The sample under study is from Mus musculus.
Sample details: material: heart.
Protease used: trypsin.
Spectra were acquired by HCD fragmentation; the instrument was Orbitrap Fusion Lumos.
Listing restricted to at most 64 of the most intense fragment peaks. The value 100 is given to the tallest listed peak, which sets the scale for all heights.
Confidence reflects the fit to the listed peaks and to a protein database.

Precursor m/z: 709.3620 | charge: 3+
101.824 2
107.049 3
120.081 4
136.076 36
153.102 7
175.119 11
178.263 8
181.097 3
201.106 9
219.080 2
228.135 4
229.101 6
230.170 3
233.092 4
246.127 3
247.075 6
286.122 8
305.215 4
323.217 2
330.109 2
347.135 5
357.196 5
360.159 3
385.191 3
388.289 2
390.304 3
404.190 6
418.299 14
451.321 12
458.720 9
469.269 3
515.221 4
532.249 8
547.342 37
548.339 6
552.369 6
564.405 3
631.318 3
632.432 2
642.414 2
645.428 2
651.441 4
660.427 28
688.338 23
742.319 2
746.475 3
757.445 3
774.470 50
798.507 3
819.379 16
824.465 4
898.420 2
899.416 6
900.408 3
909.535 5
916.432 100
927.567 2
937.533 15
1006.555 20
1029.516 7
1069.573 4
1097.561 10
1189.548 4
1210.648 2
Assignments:
* 136.076 = imm. Y
* 175.119 = y1
* 201.106 = int. PM-CO
* 228.135 = int. LN
* 229.101 = int. PM
* 286.122 = int. PMG
* 305.215 = cleaved tag
* 385.191 = int. PMGV
* 390.304 = a1
* 404.190 = y4
* 418.299 = b1
* 458.720 = y9++
* 515.221 = y5-NH3
* 532.249 = y5
* 547.342 = b2
* 631.318 = y6
* 632.432 = a3
* 642.414 = b3-H2O
* 660.427 = b3
* 688.338 = y7
* 746.475 = a4
* 757.445 = b4-NH3
* 774.470 = b4
* 819.379 = y8
* 898.420 = y9-H2O
* 909.535 = a5
* 916.432 = y9
* 937.533 = b5
* 1029.516 = y10
* 1069.573 = a6
* 1097.561 = b6
* 1189.548 = y11
* 1210.648 = b7
Sequences that fit:
1. [TMTpro]-LELNYC[Carbamidomethyl]IPMGVQGGDR [99%]
PTMs: a TMTpro tag on the N-terminus and carbamidomethylation on C6
Elemental formula: C85[13C]7H149N23[15N]2O28S2
Monoisotopic mass: 2125.0621 Da
Error: +1.0 ppm
Species: Mus musculus
Measured neutral mass: 2125.064 Da
Residues whose order the peaks leave open: G13-D15